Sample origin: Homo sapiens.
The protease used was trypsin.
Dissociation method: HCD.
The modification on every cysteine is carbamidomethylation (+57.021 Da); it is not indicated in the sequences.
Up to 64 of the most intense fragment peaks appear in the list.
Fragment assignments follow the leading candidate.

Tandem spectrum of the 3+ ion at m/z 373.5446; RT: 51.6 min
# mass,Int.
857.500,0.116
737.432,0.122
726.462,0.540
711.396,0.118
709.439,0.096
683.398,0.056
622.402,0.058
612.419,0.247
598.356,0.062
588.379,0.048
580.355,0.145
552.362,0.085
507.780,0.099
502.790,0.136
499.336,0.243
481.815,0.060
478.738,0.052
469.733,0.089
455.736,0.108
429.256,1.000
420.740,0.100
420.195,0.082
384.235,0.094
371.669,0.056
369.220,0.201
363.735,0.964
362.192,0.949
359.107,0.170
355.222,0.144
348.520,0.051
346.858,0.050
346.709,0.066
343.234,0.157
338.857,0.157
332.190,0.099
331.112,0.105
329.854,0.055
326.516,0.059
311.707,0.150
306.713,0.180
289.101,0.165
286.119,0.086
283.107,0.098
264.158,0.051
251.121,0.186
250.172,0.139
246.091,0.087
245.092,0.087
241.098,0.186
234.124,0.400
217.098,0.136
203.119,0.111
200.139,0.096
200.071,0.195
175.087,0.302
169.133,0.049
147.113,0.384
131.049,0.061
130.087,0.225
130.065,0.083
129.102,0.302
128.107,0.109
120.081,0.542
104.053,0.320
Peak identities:
- y(1), 147.113
- y(3), 343.234
- y(4), 499.336
- y(4)^2, 250.172
- y(5), 612.419
- y(5)^2, 306.713
- y(6), 726.462
- y(6)^2, 363.735
- y(7), 857.500
- y(7)^2, 429.256
- y(8)^2, 502.790
- y(1)-H2O, 129.102
- y(1)-NH3, 130.087
- y(6)-NH3, 709.439
- y(6)-NH3^2, 355.222
- y(7)-NH3^2, 420.740
- b(2)-NH3, 245.092
- a(2), 234.124
- int. MN, 246.091
- int. NIR, 384.235
- immonium M, 104.053
- immonium F, 120.081
Candidate: NFMNIRPVK
Est. probability: 99%
Chemical formula: C50H83N15O12S | Backbone bonds with an ion: 7 of 8 | Protein match: 2'-5'-oligoadenylate synthase 3 (OAS3, Q9Y6K5) | Precursor neutral mass: 1117.612 Da | Residues the ladder does not order: P7-V8